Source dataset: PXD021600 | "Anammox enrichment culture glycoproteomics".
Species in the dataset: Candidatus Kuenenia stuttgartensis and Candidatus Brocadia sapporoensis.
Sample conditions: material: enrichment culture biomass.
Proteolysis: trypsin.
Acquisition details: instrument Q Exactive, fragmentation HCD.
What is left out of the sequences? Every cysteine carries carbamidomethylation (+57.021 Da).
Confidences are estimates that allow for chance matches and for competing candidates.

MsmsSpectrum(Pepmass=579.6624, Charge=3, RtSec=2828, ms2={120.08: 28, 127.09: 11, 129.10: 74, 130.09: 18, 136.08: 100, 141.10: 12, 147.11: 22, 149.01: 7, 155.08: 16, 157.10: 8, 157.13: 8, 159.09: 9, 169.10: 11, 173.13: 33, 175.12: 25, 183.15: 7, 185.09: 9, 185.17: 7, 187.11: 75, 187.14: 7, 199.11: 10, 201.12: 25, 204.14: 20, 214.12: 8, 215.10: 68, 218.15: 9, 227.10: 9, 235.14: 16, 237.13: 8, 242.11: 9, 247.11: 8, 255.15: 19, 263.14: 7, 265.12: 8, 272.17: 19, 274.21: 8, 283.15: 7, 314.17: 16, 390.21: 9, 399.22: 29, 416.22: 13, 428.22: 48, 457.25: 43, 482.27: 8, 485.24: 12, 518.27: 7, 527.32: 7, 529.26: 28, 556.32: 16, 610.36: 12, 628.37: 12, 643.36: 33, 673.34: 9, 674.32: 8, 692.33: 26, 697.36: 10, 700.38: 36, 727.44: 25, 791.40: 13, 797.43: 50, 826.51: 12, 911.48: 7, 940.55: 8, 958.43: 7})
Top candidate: KVGEITVVNPGSVGQPR 0.99
Share of listed intensity explained: 30%
Measured neutral mass: 1735.965 Da
Order taken from the database: K1-I5, G14-Q15
Fragment annotation:
- y1, 175.12
- b4-NH3^2, 199.11
- int(PGS), 242.11
- y2-NH3, 255.15
- y2, 272.17
- y8-H2O^2, 390.21
- y8^2, 399.22
- y4, 457.25
- b5, 527.32
- y5, 556.32
- b6-H2O, 610.36
- b6, 628.37
- y6, 643.36
- y7, 700.38
- b7, 727.44
- y8, 797.43
- b8, 826.51
- b9, 940.55